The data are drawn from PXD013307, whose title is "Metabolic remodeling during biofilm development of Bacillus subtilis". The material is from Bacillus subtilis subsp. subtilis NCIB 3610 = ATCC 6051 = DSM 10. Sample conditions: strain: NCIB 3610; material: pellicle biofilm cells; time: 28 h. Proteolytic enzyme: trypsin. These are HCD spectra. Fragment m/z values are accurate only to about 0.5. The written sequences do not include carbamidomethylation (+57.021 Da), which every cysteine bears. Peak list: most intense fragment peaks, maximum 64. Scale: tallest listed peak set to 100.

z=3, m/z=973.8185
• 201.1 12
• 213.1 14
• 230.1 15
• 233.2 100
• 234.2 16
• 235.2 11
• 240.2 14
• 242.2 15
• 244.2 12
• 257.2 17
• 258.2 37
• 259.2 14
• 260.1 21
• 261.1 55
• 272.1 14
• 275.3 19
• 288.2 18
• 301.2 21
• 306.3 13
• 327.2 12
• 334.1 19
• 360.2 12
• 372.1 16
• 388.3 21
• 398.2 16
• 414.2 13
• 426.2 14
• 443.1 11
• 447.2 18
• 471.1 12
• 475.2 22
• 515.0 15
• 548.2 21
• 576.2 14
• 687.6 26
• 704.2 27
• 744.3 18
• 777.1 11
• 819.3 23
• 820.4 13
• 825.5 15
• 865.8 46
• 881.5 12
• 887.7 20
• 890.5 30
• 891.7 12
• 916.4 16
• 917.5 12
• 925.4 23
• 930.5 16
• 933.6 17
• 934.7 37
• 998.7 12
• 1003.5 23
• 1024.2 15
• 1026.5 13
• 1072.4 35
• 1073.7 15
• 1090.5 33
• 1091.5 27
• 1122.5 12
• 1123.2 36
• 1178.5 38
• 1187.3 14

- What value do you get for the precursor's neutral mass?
  2918.434 Da, the result of (m/z minus 1.00728) times 3.

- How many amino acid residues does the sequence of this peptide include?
  24 amino acid residues.

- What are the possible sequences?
  LFWTQTFEHPLEYHSLADQTSLQK (very strong, 99%)

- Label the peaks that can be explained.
  y2 (275.3); y3 (388.3); y4 (475.2); y5 (576.2); y6 (704.2); y8 (890.5); y9 (1003.5); y10 (1090.5); y15^2+ (865.8); y17^2+ (998.7); y18^2+ (1072.4); y19^2+ (1122.5); b2 (261.1); b3 (447.2); b4 (548.2); a2 (233.2); y7 or y21-18^3+ (819.3); y10 isotope (1091.5)

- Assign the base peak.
  The peak at m/z 233.2 is a2: the first 2 residues (LF), charge 1+, minus CO.

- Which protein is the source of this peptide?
  Plipastatin synthase subunit A (ppsA, P39845), residues 193 to 216.